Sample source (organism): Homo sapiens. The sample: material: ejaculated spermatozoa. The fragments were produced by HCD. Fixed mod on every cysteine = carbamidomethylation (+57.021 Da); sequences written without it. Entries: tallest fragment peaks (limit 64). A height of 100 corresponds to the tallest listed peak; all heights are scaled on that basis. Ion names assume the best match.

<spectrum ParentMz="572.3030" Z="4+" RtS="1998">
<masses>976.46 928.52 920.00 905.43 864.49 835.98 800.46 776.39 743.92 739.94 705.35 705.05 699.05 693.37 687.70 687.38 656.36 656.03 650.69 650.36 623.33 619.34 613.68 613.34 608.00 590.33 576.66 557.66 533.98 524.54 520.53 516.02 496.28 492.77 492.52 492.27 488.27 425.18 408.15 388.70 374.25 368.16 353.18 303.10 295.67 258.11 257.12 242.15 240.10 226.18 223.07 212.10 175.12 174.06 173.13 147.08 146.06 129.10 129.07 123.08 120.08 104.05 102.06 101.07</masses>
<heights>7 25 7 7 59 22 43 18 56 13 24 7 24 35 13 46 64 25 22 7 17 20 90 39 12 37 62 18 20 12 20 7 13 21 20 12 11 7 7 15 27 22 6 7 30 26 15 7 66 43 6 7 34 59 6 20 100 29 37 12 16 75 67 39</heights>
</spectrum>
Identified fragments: y1 175.12, y3 374.25, y5 590.33, y5^2 295.67, y6 705.35, y6^2 353.18, y7 776.39, y7^2 388.70, y8 905.43, y9 976.46, y11^2 623.33, y12^2 687.38, y13^2 743.92, y13^3 496.28, y14^2 800.46, y14^3 533.98, y15^2 835.98, y15^3 557.66, y16^2 864.49, y16^3 576.66, y17^2 928.52, y17^3 619.34, y19^3 705.05, b1 174.06, b2 303.10, y17-NH3^2 920.00, a1 146.06, internal GA 129.07, internal EQ-H2O 240.10, internal GAL 242.15, internal QQ 257.12, internal EQ 258.11, imm Q 101.07, imm E 102.06, imm M 104.05
Rank 1: (ac)-MEQQGALLKRLAEADSEKAR
Conf.: 0.99
PTMs: acetylation on the N-terminus
Theoretical neutral mass: 2285.1798 Da
Cleavages seen: 16 of 19